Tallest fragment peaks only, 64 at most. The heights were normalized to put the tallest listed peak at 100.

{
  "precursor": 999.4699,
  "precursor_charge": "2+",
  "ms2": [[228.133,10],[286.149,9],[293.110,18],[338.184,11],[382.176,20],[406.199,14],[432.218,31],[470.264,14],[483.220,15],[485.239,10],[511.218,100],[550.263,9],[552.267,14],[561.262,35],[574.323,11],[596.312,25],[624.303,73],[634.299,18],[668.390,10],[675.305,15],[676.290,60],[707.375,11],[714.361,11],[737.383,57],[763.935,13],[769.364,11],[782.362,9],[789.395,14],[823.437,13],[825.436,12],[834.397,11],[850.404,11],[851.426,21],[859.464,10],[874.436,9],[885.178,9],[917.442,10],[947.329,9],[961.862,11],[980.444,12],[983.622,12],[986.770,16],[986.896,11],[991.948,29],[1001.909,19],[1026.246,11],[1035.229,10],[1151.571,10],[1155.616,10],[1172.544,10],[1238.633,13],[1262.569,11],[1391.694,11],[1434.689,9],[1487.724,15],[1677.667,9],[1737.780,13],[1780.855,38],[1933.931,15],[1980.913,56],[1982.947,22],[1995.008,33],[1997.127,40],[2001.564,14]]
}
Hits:
1) LQKDC(cam)MEEINLFSENK (strong, 90%)
Modified residues: carbamidomethylation on C5 | Monoisotopic mass: 1996.9234 Da | Matched intensity: 14% | Bonds covered: 4 of 15 | Species: Homo sapiens
Peak annotations: 624.30: y5 | 737.38: y6 | 834.40: y7-NH3 | 851.43: y7 | 1737.78: b14

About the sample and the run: The biological material was derived from Homo sapiens. Sample conditions: strain: Caco-2; material: cells. Proteins were proteolysed with trypsin. Recorded on Q Exactive. These are deconvoluted peaks, so an ion of higher charge, the precursor included, can appear at its 1+ m/z.